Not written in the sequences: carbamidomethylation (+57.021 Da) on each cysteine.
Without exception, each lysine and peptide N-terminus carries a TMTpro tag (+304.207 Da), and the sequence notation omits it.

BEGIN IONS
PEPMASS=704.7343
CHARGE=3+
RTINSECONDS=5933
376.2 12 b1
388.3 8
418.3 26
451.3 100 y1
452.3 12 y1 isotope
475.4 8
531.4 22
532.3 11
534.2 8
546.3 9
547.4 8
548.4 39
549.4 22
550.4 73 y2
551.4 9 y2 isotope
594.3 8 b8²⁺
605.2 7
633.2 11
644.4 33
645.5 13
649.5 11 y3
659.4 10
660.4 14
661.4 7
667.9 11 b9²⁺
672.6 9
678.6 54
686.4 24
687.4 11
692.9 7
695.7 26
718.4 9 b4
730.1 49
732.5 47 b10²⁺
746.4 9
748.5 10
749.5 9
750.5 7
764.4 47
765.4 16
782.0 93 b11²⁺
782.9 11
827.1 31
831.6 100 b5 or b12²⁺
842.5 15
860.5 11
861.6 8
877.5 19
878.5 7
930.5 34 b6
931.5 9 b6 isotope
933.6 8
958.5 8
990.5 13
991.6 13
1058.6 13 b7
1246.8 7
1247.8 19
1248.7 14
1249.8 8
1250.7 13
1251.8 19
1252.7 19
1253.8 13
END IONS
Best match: AQDVLVQEM(ox)EVVK [firm]
Modified residues: oxidation on M9; Calculated monoisotopic mass: 2111.1793 Da; Explained intensity: 41%; Bonds covered: 9 of 12; Stretches of unproven order: Q2-V4, L5-V6

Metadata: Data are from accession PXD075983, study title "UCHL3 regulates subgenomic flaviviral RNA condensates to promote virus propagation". Origin (species): Homo sapiens. Recorded for this sample: strain: HEK293; material: streptavidin pulldown of cell lysate; extract: biotinylated proteins (BASU proximity labelling, streptavidin enrichment); mixed conditions: ZIKV sfRNA-BoxB or control RNA motif, Zika virus or mock infection. The peptides come from proteins digested with trypsin. Acquisition details: instrument Q Exactive HF, fragmentation CID. Fragment m/z values are accurate only to about 0.5.